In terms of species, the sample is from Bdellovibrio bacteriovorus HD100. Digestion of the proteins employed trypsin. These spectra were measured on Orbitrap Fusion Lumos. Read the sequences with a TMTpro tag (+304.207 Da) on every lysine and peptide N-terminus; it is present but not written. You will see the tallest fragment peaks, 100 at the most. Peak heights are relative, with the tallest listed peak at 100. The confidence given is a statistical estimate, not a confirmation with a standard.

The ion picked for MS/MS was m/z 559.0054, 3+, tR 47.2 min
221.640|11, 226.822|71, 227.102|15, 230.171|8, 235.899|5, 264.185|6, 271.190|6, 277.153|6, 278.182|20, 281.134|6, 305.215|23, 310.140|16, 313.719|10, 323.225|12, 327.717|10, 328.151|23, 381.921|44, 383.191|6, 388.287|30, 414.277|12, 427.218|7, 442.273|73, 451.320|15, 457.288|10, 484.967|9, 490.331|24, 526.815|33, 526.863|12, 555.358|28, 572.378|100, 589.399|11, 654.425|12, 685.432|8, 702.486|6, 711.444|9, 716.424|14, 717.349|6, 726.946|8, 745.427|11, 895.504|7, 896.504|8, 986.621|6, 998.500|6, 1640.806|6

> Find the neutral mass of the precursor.
Multiplying (m/z − 1.00728) by 3 gives a neutral mass of 1673.994 Da.

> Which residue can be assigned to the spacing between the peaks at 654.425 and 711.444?
A difference of 57.019 is observed; it matches glycine (G), residue mass 57.021.

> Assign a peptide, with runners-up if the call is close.
HLVGKPETVS - confident

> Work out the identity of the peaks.
b1++ at 221.640 | b2++ at 278.182 | cleaved tag at 305.215 | int PET-H2O at 310.140 | b3++ at 327.717 | int PET at 328.151 | a1 at 414.277 | int PETV at 427.218 | b1 at 442.273 | b2 at 555.358 | b5++ at 572.378 | int VGK at 589.399 | b3 at 654.425 | b7++ at 685.432 | int LVGK at 702.486 | b4 at 711.444 | int GKPE at 716.424 | b8-H2O++ at 726.946

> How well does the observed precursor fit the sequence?
Using the theoretical m/z of 559.0060, one obtains an error of -1.1 ppm.